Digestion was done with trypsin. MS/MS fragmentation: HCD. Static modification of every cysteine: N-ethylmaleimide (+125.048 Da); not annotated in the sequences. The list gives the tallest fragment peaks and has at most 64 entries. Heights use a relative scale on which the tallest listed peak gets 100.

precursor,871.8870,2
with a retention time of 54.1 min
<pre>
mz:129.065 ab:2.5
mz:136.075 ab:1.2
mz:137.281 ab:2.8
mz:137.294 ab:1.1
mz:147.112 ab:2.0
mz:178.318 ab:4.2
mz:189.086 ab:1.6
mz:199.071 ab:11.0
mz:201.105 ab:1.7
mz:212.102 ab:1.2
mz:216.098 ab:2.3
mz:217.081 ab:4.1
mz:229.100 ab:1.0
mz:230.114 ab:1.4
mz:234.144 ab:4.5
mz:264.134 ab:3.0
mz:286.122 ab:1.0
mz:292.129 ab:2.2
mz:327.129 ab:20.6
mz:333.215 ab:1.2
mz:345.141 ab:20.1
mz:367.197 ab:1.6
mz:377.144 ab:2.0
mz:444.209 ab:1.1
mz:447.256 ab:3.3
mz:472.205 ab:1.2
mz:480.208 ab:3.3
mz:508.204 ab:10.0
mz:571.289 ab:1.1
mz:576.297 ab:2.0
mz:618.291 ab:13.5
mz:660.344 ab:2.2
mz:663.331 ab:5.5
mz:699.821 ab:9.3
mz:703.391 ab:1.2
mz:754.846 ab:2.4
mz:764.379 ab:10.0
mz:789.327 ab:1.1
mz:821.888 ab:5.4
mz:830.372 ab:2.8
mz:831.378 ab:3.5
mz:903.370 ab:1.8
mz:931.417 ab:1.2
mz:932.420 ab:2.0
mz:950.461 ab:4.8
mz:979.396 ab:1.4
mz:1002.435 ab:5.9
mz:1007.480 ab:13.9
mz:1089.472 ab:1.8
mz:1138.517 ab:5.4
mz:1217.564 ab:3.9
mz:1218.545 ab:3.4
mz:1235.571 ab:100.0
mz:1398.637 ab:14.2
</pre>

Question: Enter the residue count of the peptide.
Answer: Residues: 15.

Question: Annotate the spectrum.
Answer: 147.11 = y1, 234.14 = y2, 333.22 = y3, 447.26 = y4, 576.30 = y5, 663.33 = y6, 764.38 = y7, 950.46 = y8, 1007.48 = y9, 1138.52 = y10, 1235.57 = y11, 618.29 = y11^2+, 1398.64 = y12, 699.82 = y12^2+, 217.08 = b2, 345.14 = b3, 508.20 = b4, 979.40 = b8, 1217.56 = y11-H2O, 1218.55 = y11-NH3, 754.85 = y13-H2O^2+, 199.07 = b2-H2O, 327.13 = b3-H2O, 189.09 = a2, 480.21 = a4, 201.11 = internal-PM-CO, 212.10 = internal-TQ-H2O, 229.10 = internal-PM, 230.11 = internal-TQ, 264.13 = internal-QY-CO, 286.12 = internal-PMG, 292.13 = internal-QY, 472.21 = internal-PMGW, 136.08 = immonium Y

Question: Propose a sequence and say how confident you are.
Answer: DTQYPMGWTSENVSK (0.99)

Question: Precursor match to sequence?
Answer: Expected m/z 871.8882; deviation -1.3 ppm.